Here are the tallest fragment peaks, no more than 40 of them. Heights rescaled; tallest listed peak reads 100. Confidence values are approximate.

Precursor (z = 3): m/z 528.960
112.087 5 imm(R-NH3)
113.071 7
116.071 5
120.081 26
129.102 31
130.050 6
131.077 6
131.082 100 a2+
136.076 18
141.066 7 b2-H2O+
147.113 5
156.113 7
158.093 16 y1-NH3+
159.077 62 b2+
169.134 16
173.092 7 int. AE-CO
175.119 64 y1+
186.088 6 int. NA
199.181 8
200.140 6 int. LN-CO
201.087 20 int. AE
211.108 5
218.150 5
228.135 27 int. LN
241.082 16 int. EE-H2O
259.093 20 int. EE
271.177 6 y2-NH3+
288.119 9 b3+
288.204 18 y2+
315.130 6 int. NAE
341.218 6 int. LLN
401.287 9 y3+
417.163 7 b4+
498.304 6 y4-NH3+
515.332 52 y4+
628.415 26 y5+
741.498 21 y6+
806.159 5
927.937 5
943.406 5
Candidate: SAEELNAELLNLLR
Probability: 0.99
Other candidates: nothing close
Mods: none
Formula: C68H117N19O24
Calculated monoisotopic mass: 1583.8519 Da
Matched intensity: 77%
Backbone bonds with an ion: 9 of 13
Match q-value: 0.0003
From protein: Large ribosomal subunit protein uL29 (rpmC, A0A191W6P1)
Position in protein: 10-23
Order not fixed by the main ion series: S1-A2, L5-E8

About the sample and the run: Material from Vibrio anguillarum was analysed. The study examines how the fish pathogen Vibrio anguillarum adapts its proteome to conditions mimicking vibriosis: growth phase, oxidative stress, iron limitation and exposure to salmon serum (complement). Cell pellets and secretomes were profiled by label-free proteomics. The protease here was trypsin. Recorded with HCD fragmentation (instrument: Q Exactive).